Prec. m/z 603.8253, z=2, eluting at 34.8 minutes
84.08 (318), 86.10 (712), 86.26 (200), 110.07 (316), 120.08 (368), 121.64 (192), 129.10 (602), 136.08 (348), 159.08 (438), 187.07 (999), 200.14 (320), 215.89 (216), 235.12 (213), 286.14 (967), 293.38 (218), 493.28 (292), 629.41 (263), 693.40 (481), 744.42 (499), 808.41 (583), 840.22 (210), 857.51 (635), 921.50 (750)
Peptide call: DAVLDSLAM(ox)KK
Match confidence: very high, 99%
Modifications: oxidation on M9
Elemental formula: C51H91N13O18S
Calculated mass: 1205.6326 Da
Precursor error: +2.9 ppm
Cleavages seen: 5 of 10
Organism: Aspergillus brasiliensis
Neutral mass: 1205.636 Da
Peak annotations:
ion	m/z
y4	493.28
y6	693.40
y7	808.41
y8	921.50
b2	187.07
b3	286.14
y1-H2O	129.10
y7-CH4SO	744.42
y8-CH4SO	857.51
a2	159.08
imm. K-NH3	84.08
imm. L/I	86.10

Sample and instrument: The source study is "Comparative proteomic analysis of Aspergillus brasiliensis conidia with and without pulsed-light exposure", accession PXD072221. Sampled organism(s): Aspergillus brasiliensis CBS 101740. Conditions of this sample: strain: CBS 101740; material: conidia; treatment: pulsed light; dose: 1.24 J/cm2. The sample was digested using trypsin. Measurements were performed with Q Exactive HF as the instrument.